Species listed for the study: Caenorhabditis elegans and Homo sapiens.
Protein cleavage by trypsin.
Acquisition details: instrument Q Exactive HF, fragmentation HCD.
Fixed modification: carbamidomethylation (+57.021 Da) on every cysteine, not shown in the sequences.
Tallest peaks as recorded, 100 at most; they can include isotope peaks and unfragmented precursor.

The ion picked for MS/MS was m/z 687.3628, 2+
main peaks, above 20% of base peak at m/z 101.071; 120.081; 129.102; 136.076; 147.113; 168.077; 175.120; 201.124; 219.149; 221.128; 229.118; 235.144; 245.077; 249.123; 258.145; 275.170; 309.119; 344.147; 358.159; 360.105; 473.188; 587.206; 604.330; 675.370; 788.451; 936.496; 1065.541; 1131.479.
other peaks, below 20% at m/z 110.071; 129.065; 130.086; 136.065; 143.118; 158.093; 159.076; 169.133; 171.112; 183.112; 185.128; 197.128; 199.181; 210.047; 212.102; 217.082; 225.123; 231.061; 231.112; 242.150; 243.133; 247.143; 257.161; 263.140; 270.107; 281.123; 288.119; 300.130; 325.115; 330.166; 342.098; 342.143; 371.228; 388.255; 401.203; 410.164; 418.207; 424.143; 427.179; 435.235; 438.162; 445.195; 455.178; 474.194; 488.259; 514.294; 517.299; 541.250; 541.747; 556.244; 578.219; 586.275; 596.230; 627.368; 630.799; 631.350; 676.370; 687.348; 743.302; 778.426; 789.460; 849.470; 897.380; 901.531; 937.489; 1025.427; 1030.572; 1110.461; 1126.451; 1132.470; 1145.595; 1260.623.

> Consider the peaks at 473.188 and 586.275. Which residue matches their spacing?
A residue mass of 113.084, that of leucine or isoleucine (L/I), matches the observed gap of 113.087.

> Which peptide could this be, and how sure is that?
IDDELIASELQK
Conf.: 0.99

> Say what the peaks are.
675.37: y6, 473.19: b4, 360.11: internal DDE, 788.45: y7, 344.15: b3, 229.12: b2, 358.16: internal DEL, 201.12: a2, 604.33: y5, 147.11: y1, 129.10: y1-H2O, 101.07: imm Q, 275.17: y2, 258.15: y2-NH3, 388.26: y3, 401.20: internal IASE, 901.53: y8, 257.16: y2-H2O, 130.09: y1-NH3, 270.11: internal ASE-H2O, 288.12: internal ASE, 455.18: b4-H2O, 676.37: y6 iso1, 1145.60: y10, 1260.62: y11, 445.20: a4, 474.19: b4 iso1, 789.46: y7 iso1, 1030.57: y9, 330.17: internal SEL, 517.30: y4, 371.23: y3-NH3, 586.28: b5

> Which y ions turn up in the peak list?
y1, y2, y3, y4, y5, y6, y7, y8, y9, y10 and y11.

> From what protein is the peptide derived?
Geranylgeranyl transferase type-2 subunit alpha (CELE_M57.2, Q9TYY0, Caenorhabditis elegans), residues 218 to 229.